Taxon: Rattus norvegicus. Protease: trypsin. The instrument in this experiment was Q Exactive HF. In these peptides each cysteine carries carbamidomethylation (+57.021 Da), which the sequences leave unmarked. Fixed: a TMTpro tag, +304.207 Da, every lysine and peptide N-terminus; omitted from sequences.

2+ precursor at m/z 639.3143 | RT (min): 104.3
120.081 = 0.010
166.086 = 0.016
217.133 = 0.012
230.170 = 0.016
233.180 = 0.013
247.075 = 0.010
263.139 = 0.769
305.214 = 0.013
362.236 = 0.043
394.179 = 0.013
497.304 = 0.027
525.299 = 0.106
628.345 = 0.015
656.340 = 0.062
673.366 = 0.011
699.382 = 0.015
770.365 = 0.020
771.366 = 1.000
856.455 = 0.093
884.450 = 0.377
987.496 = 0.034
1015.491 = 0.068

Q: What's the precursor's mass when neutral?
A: 1276.614 Da, found by subtracting 1.00728 from the m/z and multiplying the difference by 2.

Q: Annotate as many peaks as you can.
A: {"120.081": "imm. F", "166.086": "y(1)", "247.075": "internal MD", "263.139": "y(2)", "305.214": "cleaved tag", "362.236": "b(1)", "394.179": "y(3)", "497.304": "a(2)", "525.299": "b(2)", "628.345": "a(3)", "656.340": "b(3)", "771.366": "b(4)", "856.455": "a(5)", "884.450": "b(5)", "987.496": "a(6)", "1015.491": "b(6)"}

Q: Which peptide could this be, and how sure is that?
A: GYMDLMPF
Reliability: secure

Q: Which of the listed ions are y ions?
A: y1, y2 and y3.

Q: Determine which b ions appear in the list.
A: b1, b2, b3, b4, b5 and b6.